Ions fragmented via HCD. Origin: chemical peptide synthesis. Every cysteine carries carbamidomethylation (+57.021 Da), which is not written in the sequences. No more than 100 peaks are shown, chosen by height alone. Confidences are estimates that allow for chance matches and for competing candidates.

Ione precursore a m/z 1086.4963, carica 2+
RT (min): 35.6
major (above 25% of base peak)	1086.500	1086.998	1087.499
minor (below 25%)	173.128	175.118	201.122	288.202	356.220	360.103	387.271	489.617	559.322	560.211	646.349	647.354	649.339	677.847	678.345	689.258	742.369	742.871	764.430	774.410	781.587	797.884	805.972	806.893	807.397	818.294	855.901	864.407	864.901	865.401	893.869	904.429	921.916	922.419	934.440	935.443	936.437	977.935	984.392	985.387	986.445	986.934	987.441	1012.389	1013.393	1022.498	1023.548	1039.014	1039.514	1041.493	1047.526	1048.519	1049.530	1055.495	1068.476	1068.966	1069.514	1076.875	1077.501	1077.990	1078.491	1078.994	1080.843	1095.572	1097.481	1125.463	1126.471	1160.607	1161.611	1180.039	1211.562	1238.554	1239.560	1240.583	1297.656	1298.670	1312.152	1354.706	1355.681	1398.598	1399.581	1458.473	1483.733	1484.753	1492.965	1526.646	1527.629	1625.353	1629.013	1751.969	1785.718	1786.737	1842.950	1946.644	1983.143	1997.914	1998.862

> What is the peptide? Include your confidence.
SIEDDEEGHLICQSGDVLR
Probability: 99%

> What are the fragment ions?
a2 (173.128) | y1 (175.118) | b2 (201.122) | y2 (288.202) | internal EDD (360.103) | y3 (387.271) | y5 (559.322) | b5 (560.211) | y6 (646.349) | y6 iso1 (647.354) | y11^2 (649.339) | y12^2 (677.847) | y12^2 iso1 (678.345) | b6 (689.258) | y13^2 (742.369) | y13^2 iso1 (742.871) | y7 (774.410) | y14-18^2 (797.884) | y14^2 (806.893) | y14^2 iso1 (807.397) | b7 (818.294) | y15-17^2 (855.901) | y15^2 (864.407) | y16^2 (921.916) | y16^2 iso1 (922.419) | y8 (934.440) | y8 iso1 (935.443) | y17-17^2 (977.935) | a9 (984.392) | y17^2 (986.445) | b9 (1012.389) | b9 iso1 (1013.393) | y9 (1047.526) | p-18^2 (1077.501) | p-17^2 (1077.990) | p-17^2 iso1 (1078.491) | p-17^2 iso2 (1078.994) | p^2 (1086.500) | p^2 iso1 (1086.998) | p^2 iso2 (1087.499) | b10 (1125.463) | b10 iso1 (1126.471) | y10 (1160.607) | y10 iso1 (1161.611) | b11 (1238.554) | b11 iso1 (1239.560) | y11 (1297.656) | y11 iso1 (1298.670) | y12 (1354.706) | b12 (1398.598) | y13 (1483.733) | b13 (1526.646) | b16 (1785.718) | b18 (1997.914)

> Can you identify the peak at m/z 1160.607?
m/z 1160.607: y10, the last 10 residues (LICQSGDVLR), charge 1+.

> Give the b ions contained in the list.
b2, b5, b6, b7, b9, b10, b11, b12, b13, b16 and b18.

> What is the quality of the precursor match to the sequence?
We calculate m/z 1086.4973, so the error is -0.9 ppm.